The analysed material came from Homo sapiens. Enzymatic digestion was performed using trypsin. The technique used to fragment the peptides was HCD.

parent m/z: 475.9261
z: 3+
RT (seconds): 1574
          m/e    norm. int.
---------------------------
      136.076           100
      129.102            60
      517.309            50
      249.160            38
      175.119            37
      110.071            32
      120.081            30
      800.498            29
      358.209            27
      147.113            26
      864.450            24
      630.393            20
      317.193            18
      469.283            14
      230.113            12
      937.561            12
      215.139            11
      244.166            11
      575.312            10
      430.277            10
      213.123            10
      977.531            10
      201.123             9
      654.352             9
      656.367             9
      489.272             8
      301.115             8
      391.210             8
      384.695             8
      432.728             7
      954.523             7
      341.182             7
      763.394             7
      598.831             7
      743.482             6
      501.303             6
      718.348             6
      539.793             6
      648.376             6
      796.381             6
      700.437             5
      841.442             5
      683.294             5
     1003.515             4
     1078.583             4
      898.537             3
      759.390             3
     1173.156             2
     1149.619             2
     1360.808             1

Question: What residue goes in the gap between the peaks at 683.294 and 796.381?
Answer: Spacing 113.087 -> leucine or isoleucine (L/I), residue mass 113.084.

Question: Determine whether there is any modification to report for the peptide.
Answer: No reportable modification.

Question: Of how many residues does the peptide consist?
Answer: Residue count: 13.

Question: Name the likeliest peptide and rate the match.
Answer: TQMQHGLISIAAR
Estimated probability: 0.99
Close rivals: none found

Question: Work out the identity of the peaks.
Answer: imm(H) = 110.071 | y1 = 175.119 | b2 = 230.113 | y3 = 317.193 | y4 = 430.277 | y9^2 = 469.283 | y5 = 517.309 | y11^2 = 598.831 | y6 = 630.393 | y12-17^2 = 654.352 | b6 = 683.294 | y7 = 743.482 | b7 = 796.381 | y8 = 800.498 | y9 = 937.561

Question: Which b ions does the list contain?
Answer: b2, b6 and b7.

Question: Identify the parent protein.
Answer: Ral GTPase-activating protein subunit alpha-1 (RALGAPA1, Q6GYQ0), residues 1495 to 1507.